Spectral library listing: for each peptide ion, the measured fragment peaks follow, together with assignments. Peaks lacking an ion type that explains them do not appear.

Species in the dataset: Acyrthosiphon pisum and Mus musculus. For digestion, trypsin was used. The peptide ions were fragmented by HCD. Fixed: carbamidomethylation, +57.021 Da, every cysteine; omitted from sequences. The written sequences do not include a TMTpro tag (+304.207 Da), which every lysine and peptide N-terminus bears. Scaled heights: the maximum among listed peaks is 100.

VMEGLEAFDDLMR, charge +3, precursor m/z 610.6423
-----
1. 120.081 / 45 (immonium F)
2. 175.119 / 34 (y1+)
3. 305.214 / 10 (intact tag)
4. 404.283 / 25 (b1+)
5. 419.241 / 18 (y3+)
6. 534.270 / 24 (y4+)
7. 535.324 / 23 (b2+)
8. 649.298 / 29 (y5+)
9. 664.366 / 22 (b3+)
10. 721.387 / 100 (b4+)
11. 796.366 / 34 (y6+)
12. 806.477 / 10 (a5+)
13. 834.472 / 25 (b5+)
14. 867.402 / 39 (y7+)
15. 963.517 / 10 (b6+)
16. 978.434 / 10 (y8-H2O+)
17. 996.445 / 21 (y8+)
-----
Estimated confidence: very high

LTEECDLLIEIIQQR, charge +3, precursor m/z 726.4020
-----
1. 175.119 / 53 (y1+)
2. 305.215 / 46 (intact tag)
3. 418.299 / 42 (b1+)
4. 519.347 / 29 (b2+)
5. 648.390 / 65 (b3+)
6. 657.404 / 36 (y5+)
7. 777.432 / 37 (b4+)
8. 786.447 / 65 (y6+)
9. 899.529 / 69 (y7+)
10. 1052.489 / 100 (b6+)
11. 1165.577 / 30 (b7+)
-----
Estimated confidence: very high

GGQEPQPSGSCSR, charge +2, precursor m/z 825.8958
-----
1. 175.119 / 9 (y1+)
2. 226.119 / 4 (PQ internal)
3. 305.215 / 4 (intact tag)
4. 362.236 / 9 (b1+)
5. 419.258 / 5 (b2+)
6. 519.321 / 6 (a3+)
7. 547.316 / 21 (b3+)
8. 566.235 / 6 (y5+)
9. 648.364 / 15 (a4+)
10. 653.266 / 4 (y6+)
11. 676.358 / 56 (b4+)
12. 733.292 / 19 (y7-NH3+)
13. 750.320 / 34 (y7+)
14. 773.410 / 4 (b5+)
15. 816.889 / 13 (parent-H2O++)
16. 873.475 / 9 (a6+)
17. 878.378 / 3 (y8+)
18. 901.470 / 32 (b6+)
19. 958.405 / 13 (y9-NH3+)
20. 975.431 / 100 (y9+)
21. 1104.473 / 9 (y10+)
22. 1232.533 / 4 (y11+)
23. 1289.553 / 10 (y12+)
-----
Estimated confidence: very high